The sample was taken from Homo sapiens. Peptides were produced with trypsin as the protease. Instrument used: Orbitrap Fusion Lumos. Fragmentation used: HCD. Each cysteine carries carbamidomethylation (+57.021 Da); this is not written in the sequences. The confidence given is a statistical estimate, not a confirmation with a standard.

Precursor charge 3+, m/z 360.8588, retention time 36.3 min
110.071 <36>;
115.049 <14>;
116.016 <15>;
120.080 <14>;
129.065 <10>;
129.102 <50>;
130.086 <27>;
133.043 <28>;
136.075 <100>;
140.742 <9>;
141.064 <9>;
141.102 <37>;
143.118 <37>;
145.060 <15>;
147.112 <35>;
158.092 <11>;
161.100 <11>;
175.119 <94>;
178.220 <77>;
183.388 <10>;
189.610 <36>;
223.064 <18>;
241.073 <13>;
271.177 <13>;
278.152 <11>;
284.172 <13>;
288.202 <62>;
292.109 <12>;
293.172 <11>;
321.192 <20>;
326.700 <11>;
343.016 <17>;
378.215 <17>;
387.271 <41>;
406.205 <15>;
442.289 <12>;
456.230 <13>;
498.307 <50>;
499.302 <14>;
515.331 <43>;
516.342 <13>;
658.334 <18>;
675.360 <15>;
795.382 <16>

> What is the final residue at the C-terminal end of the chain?
Arginine (R).

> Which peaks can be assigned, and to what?
imm(C(cam)) at 133.043, imm(Y) at 136.075, y1-NH3 at 158.092, y1 at 175.119, y2-NH3 at 271.177, y2 at 288.202, a2 at 378.215, y3 at 387.271, b2 at 406.205, y4-NH3 at 498.307, y4 at 515.331, y5-NH3 at 658.334, y5 at 675.360

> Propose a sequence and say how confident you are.
1) K[+114.0429]YCQVIR (99%)

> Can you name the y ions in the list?
y1, y2, y3, y4 and y5.

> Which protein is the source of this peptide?
Large ribosomal subunit protein uL3 (RPL3, P39023), residues 155 to 161.